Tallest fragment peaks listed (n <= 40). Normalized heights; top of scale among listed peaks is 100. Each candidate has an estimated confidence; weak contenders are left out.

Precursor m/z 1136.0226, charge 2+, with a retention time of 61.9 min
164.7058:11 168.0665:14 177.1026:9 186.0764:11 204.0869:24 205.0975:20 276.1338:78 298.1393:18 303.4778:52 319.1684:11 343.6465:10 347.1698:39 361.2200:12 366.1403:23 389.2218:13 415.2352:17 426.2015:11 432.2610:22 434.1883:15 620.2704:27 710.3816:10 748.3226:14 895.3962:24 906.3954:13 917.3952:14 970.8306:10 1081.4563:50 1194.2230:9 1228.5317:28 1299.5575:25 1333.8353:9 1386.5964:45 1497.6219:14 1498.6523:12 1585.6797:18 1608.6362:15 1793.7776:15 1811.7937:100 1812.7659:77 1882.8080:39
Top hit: GFAIAPEAQSAFGEFQWDDGK
How sure: 99%
Not ruled out: none
Elemental formula: C104H143N25O33 | Bond coverage: 13 of 20 | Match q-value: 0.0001 | Order taken from the database: G1-F2, P6-E7, A8-Q9, G13-E14, D18-K21
Peak identities:
a2 177.1026
b2 205.0975
b3 276.1338
int APE 298.1393
b4 389.2218
int PEAQ 426.2015
y4 434.1883
y5 620.2704
y6 748.3226
y7 895.3962
y16++ 906.3954
y9 1081.4563
y10 1228.5317
y11 1299.5575
y12 1386.5964
y13-NH3 1497.6219
y14 1585.6797
y16-H2O 1793.7776
y16 1811.7937
y17 1882.8080

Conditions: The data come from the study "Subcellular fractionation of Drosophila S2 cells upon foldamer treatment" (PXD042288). The sample under study is from Drosophila melanogaster. Recorded for this sample: material: cultured cells; medium: Schneider's Drosophila medium; time: 48 h. Proteins were digested with trypsin. Data were collected with HCD fragmentation on Q Exactive HF.